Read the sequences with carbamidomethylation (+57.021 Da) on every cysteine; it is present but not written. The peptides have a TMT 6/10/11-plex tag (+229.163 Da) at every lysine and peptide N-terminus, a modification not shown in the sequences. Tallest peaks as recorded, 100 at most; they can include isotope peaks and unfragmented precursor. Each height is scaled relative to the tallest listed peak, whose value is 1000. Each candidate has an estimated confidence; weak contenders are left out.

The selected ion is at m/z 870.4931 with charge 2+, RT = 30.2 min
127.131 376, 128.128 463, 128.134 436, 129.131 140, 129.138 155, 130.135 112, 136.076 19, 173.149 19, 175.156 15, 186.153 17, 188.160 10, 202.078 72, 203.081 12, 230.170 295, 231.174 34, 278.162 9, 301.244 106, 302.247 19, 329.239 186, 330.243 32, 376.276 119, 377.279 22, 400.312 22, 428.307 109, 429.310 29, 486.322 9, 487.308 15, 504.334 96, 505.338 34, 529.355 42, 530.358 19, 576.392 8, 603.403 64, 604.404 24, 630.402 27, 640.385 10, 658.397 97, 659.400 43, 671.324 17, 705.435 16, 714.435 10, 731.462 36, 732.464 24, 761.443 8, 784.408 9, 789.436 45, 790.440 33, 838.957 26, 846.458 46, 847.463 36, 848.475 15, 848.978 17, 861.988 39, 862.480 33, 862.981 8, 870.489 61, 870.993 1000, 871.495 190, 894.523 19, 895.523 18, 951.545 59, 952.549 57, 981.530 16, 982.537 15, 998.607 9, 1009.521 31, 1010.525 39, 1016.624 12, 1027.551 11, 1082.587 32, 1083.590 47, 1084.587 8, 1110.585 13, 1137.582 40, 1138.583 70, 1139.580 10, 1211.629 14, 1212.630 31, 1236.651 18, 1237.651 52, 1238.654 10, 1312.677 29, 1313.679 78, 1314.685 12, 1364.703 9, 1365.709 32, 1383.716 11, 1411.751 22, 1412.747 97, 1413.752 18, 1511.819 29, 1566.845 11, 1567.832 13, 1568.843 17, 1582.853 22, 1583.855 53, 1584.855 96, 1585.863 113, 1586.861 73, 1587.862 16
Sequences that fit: {"VVTEMGYQVQK": "99%"}
Modifications: only the fixed ones; Calculated monoisotopic mass: 1738.9693 Da; Mass error: +1.3 ppm; Matched intensity: 61%; Bonds covered: 10 of 10; Order taken from the database: none
Explained peaks: 127.13 reporter ion | 128.13 reporter ion | 128.13 reporter ion | 129.13 reporter ion | 129.14 reporter ion | 130.14 reporter ion | 136.08 imm Y | 230.17 cleaved tag | 231.17 cleaved tag isotope | 301.24 a1+ | 302.25 a1+ isotope | 329.24 b1+ | 330.24 b1+ isotope | 376.28 y1+ | 377.28 y1+ isotope | 400.31 a2+ | 428.31 b2+ | 429.31 b2+ isotope | 486.32 y2-H2O+ | 487.31 y2-NH3+ | 504.33 y2+ | 505.34 y2+ isotope | 529.36 b3+ | 530.36 b3+ isotope | 603.40 y3+ | 604.40 y3+ isotope | 630.40 a4+ | 640.39 b4-H2O+ | 658.40 b4+ | 659.40 b4+ isotope | 714.44 y4-NH3+ | 731.46 y4+ | 732.46 y4+ isotope | 761.44 a5+ | 789.44 b5+ | 790.44 b5+ isotope | 846.46 b6+ | 847.46 b6+ isotope | 870.49 precursor++ | 894.52 y5+ | 895.52 y5+ isotope | 951.55 y6+ | 952.55 y6+ isotope | 981.53 a7+ | 982.54 a7+ isotope | 1009.52 b7+ | 1010.53 b7+ isotope | 1082.59 y7+ | 1137.58 b8+ | 1211.63 y8+ | 1236.65 b9+ | 1312.68 y9+ | 1364.70 b10+ | 1411.75 y10+

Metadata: The sample under study is from Chryseobacterium sp. P567. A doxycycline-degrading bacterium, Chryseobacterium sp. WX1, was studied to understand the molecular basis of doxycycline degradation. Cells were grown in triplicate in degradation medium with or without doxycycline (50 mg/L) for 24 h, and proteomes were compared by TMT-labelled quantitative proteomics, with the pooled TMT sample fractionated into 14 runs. Conditions of this sample: strain: WX1; material: cells; time: 24 h; medium: doxycycline degradation medium. Digestion protease: trypsin. How were the spectra acquired? On Orbitrap Exploris 480, using HCD.